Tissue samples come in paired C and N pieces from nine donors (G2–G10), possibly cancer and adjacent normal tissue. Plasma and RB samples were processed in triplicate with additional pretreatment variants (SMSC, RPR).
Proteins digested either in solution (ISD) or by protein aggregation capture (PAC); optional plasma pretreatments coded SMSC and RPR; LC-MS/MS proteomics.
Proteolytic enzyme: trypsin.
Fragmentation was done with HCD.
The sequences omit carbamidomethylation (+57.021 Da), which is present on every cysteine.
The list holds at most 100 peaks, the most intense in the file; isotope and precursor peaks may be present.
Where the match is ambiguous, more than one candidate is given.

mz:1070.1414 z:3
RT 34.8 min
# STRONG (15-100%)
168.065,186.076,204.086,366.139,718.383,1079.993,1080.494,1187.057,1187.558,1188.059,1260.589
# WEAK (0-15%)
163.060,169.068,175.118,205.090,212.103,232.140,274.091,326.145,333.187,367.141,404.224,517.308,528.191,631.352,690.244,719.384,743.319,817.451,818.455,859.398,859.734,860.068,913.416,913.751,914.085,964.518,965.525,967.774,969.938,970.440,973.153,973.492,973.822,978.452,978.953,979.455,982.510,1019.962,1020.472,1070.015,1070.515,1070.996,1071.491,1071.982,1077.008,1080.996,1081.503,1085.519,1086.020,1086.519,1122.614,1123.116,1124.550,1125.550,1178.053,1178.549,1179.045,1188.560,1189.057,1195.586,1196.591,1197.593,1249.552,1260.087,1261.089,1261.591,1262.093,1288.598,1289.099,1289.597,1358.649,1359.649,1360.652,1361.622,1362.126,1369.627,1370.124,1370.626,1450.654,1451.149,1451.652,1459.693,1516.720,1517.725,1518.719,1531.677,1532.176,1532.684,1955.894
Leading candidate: ITPNNNGTYACFVSNLATGR, glycosylated (about 1038 Da of glycan, composition uncertain) (90%)
Fragment matches:
HexNAc 204.086
Y1^2+i 1187.558
Y1^2 1187.057
Y1^2+2i 1188.059
HexNAc-2H2O 168.065
HexHexNAc 366.139
HexNAc-H2O 186.076
Y1+Fuc^2+i 1260.589
y7 718.383
Y1+Fuc^2 1260.087
y18^2 978.452
y11 1195.586
Y1+Fuc^2+2i 1261.089
Y1^2+3i 1188.560
y18^2+i 978.953
y10 1124.550
Hex2HexNAc 528.191
y12 1358.649
y3 333.187
y4 404.224
y2 232.140
Y2^2+i 1289.099
Y2^2 1288.598
y9 964.518
y8 817.451
HexNAc+i 205.090
Y1+Fuc^2+3i 1261.591
Y0^2+i 1086.020
y14 1516.720
y10+i 1125.550
y11+i 1196.591
y12+i 1359.649
y18^2+2i 979.455
Y2^3 859.398
y6 631.352
Y0^2 1085.519
y7+i 719.384
y11-17 1178.549
Y2^2+2i 1289.597
Y4^2+i 1451.149
int. PN 212.103
y14+i 1517.725
Y2^3+i 859.734
y5 517.308
Y3^3 913.416
y18-17^2 969.938
y1 175.118
Y0^2+2i 1086.519
Y3^3+2i 914.085
Y3^3+i 913.751
int. PNN 326.145
Y3^2 1369.627
Y2^3+2i 860.068
Y4^2+2i 1451.652
Y3^2+i 1370.124
HexHexNAc+i 367.141
y13 1459.693
Y4^2 1450.654
Y3^2+2i 1370.626
Y2+Fuc^2+i 1362.126
y18-17^2+i 970.440
y9+i 965.525
y8+i 818.455
Y5^2+i 1532.176
Y2+Fuc^2 1361.622
y19-18^2 1019.962
HexNAc-2H2O+i 169.068
y11+2i 1197.593
y19-18^2+i 1020.472
y14+2i 1518.719
Y5^2+2i 1532.684
y12+2i 1360.652
Y5^2 1531.677
y18 1955.894